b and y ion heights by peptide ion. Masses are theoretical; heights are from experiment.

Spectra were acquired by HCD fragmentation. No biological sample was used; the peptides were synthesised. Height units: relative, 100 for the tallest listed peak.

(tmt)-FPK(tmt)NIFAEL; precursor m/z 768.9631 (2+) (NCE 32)
261.145 = 1% <y2>;
377.239 = 44% <b1>;
473.300 = 15% <b4^2>;
479.250 = 1% <y4>;
529.842 = 37% <b5^2>;
580.847 = 2% <y8^2>;
603.376 = 64% <b6^2>;
638.895 = 62% <b7^2>;
703.416 = 100% <b8^2>;
831.549 = 1% <b3>;
945.592 = 2% <b4>;
1058.676 = 3% <b5>;
1063.635 = 1% <y7>;
1160.688 = 29% <y8>;
1205.745 = 2% <b6>;
1276.782 = 1% <b7>

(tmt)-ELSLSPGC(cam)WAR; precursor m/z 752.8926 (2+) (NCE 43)
175.119 = 74% <y1>;
246.156 = 12% <y2>;
359.213 = 100% <b1>;
373.674 = 1% <y6^2>;
432.235 = 12% <y3>;
472.297 = 40% <b2>;
559.329 = 66% <b3>;
592.266 = 4% <y4>;
649.287 = 4% <y5>;
672.413 = 38% <b4>;
746.340 = 24% <y6>;
759.445 = 46% <b5>;
833.372 = 12% <y7>;
856.498 = 1% <b6>;
913.519 = 7% <b7>;
946.456 = 6% <y8>;
1033.488 = 10% <y9>;
1073.550 = 4% <b8>;
1146.572 = 13% <y10>;
1330.666 = 3% <b10>

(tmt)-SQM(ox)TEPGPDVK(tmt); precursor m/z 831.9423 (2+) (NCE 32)
317.202 = 10% <b1>;
376.276 = 35% <y1>;
421.253 = 4% <y6^2>;
445.261 = 14% <b2>;
475.344 = 82% <y2>;
590.371 = 2% <y3>;
592.296 = 6% <b3>;
687.424 = 11% <y4>;
693.344 = 7% <b4>;
744.445 = 7% <y5>;
822.386 = 54% <b5>;
841.498 = 100% <y6>;
970.541 = 11% <y7>;
976.461 = 5% <b7>;
1071.588 = 10% <y8>;
1188.540 = 26% <b9>;
1218.624 = 3% <y9>;
1287.609 = 8% <b10>

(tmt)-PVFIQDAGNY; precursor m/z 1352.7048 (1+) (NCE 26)
426.291 = 22% <b2>;
573.360 = 39% <b3>;
667.268 = 1% <y6>;
686.444 = 56% <b4>;
780.352 = 2% <y7>;
814.502 = 39% <b5>;
927.421 = 1% <y8>;
929.529 = 100% <b6>;
1000.567 = 55% <b7>;
1057.588 = 22% <b8>;
1171.631 = 44% <b9>

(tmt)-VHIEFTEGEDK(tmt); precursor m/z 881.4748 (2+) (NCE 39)
329.239 = 87% <b1>;
376.276 = 86% <y1>;
466.298 = 100% <b2>;
491.303 = 18% <y2>;
579.382 = 26% <b3>;
620.345 = 5% <y3>;
677.367 = 26% <y4>;
708.424 = 28% <b4>;
717.359 = 4% <y10^2>;
806.409 = 11% <y5>;
855.493 = 8% <b5>;
907.457 = 14% <y6>;
956.540 = 3% <b6>;
1054.525 = 14% <y7>;
1085.583 = 4% <b7>;
1142.604 = 2% <b8>;
1183.568 = 20% <y8>;
1271.647 = 2% <b9>;
1296.652 = 10% <y9>;
1386.674 = 5% <b10>;
1433.711 = 8% <y10>

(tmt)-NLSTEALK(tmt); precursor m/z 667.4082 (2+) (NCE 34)
344.213 = 100% <b1>;
345.223 = 8% <y4^2>;
376.276 = 92% <y1>;
457.297 = 62% <b2>;
489.360 = 31% <y2>;
544.329 = 32% <b3>;
560.397 = 48% <y3>;
645.377 = 30% <b4>;
689.440 = 16% <y4>;
774.419 = 27% <b5>;
790.487 = 19% <y5>;
845.457 = 23% <b6>;
877.519 = 35% <y6>;
958.541 = 18% <b7>;
990.603 = 17% <y7>

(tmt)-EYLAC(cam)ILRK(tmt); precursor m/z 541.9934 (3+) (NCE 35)
266.692 = 5% <y2^2>;
323.234 = 8% <y3^2>;
359.213 = 38% <b1>;
376.276 = 80% <y1>;
379.776 = 9% <y4^2>;
459.791 = 3% <y5^2>;
495.310 = 14% <y6^2>;
522.276 = 44% <b2>;
532.377 = 3% <y2>;
551.852 = 21% <y7^2>;
624.852 = 27% <b8^2>;
633.384 = 80% <y8^2>;
635.360 = 61% <b3>;
645.461 = 5% <y3>;
706.397 = 100% <b4>;
758.545 = 3% <y4>;
866.428 = 82% <b5>;
918.576 = 5% <y5>;
979.512 = 29% <b6>;
989.613 = 12% <y6>;
1092.596 = 11% <b7>;
1102.697 = 6% <y7>;
1248.697 = 2% <b8>;
1265.760 = 3% <y8>

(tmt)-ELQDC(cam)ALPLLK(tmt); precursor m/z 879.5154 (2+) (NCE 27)
359.213 = 30% <b1>;
376.276 = 90% <y1>;
472.297 = 23% <b2>;
489.360 = 17% <y2>;
600.355 = 18% <b3>;
602.444 = 3% <y3>;
699.497 = 100% <y4>;
715.382 = 54% <b4>;
812.581 = 16% <y5>;
875.413 = 12% <b5>;
883.618 = 9% <y6>;
946.450 = 26% <b6>;
1043.648 = 26% <y7>;
1059.534 = 59% <b7>;
1156.587 = 2% <b8>;
1158.675 = 9% <y8>;
1269.671 = 9% <b9>;
1286.734 = 6% <y9>;
1399.818 = 8% <y10>